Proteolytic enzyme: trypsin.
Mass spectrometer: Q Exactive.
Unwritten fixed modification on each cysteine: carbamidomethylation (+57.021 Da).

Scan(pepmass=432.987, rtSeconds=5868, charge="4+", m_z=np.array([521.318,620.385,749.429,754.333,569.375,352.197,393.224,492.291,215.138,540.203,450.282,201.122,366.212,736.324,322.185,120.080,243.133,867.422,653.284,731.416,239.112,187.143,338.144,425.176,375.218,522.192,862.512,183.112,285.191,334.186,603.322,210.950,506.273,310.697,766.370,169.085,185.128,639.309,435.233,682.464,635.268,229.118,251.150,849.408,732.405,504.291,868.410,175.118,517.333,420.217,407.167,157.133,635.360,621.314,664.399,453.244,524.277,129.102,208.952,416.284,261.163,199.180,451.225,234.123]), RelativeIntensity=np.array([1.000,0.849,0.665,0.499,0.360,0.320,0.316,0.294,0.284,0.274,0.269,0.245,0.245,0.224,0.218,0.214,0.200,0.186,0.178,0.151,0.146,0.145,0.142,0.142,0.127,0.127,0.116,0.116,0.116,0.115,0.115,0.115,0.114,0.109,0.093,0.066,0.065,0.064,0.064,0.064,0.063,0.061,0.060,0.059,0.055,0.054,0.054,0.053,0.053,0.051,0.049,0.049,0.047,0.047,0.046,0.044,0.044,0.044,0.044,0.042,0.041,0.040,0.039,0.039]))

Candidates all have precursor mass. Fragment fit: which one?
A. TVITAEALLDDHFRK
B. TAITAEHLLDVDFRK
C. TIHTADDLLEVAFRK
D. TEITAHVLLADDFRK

C, namely TIHTADDLLEVAFRK.

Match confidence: 99%
Peak annotations:
120.080,imm F
129.102,y1-H2O
187.143,a2
201.122,DL-CO internal
215.138,b2
229.118,DL internal
239.112,HT internal
243.133,LE internal
251.150,IH internal
261.163,y4 2+
310.697,y5 2+
334.186,b3-H2O
352.197,b3
366.212,y6-H2O 2+
375.218,y6 2+
425.176,HTAD internal
435.233,b4-H2O
450.282,y3
453.244,b4
504.291,y4-NH3
506.273,b5-H2O
521.318,y4
524.277,b5
603.322,y10 2+
620.385,y5
639.309,b6
731.416,y6-H2O
732.405,y6-NH3
736.324,b7-H2O
749.429,y6
754.333,b7
849.408,b8-H2O
862.512,y7
867.422,b8